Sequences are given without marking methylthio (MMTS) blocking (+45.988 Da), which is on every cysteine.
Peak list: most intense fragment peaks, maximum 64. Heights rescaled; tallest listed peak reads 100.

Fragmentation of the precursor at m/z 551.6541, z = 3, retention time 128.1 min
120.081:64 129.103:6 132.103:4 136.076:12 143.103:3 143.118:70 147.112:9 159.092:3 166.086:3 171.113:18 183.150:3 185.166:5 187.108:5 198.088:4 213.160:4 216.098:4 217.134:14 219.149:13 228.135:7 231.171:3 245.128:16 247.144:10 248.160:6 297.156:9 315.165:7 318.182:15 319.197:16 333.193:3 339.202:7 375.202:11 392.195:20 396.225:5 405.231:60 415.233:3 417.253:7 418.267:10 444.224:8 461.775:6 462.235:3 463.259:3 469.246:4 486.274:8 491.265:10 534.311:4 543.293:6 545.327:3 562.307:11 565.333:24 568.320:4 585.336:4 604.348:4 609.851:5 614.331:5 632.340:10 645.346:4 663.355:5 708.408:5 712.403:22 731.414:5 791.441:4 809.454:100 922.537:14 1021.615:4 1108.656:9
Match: GIFVQSVLPFFVATK - 0.99
Mods: none | Chemical formula: C82H125N17O19 | Monoisotopic mass: 1651.9338 Da | Error: +4.1 ppm | Intensity explained: 85% | Measured neutral mass: 1651.940 Da | Residues whose order the peaks leave open: G1-I2
Annotation: y1+ +K = 147.112, y2+ +T = 248.160, y3+ +A = 319.197, y4+ +V = 418.267, y5+ +F = 565.333, y6+ +F = 712.403, y7+ +P = 809.454, y7++ = 405.231, y8+ +L = 922.537, y8++ = 461.775, y9+ +V = 1021.615, y10+ +S = 1108.656, b2+ +GI = 171.113, b3+ +F = 318.182, b4+ +V = 417.253, b6+ +QS = 632.340, b7+ +V = 731.414, y1-H2O+ = 129.103, y7-H2O+ = 791.441, y7-H2O++ = 396.225, y11-H2O++ = 609.851, b6-H2O+ = 614.331, a2+ = 143.118, a6+ = 604.348, int(VL-CO) = 185.166, int(SV) = 187.108, int(QS-H2O) = 198.088, int(VL) = 213.160, int(QS) = 216.098, int(PF-CO) = 217.134, int(FV-CO) = 219.149, int(VQ) = 228.135, int(PF) = 245.128, int(FV) = 247.144, int(VQS-H2O) = 297.156, int(VQS) = 315.165, int(FVQ) = 375.202, int(PFF) = 392.195, int(FVQS) = 462.235, int(PFFV) = 491.265, imm. F = 120.081

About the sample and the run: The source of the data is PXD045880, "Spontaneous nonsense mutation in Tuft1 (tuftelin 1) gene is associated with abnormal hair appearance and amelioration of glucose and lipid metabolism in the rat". Sample species: Rattus norvegicus. Proteins were digested with trypsin. Spectra were recorded on Orbitrap Exploris 480 using HCD fragmentation.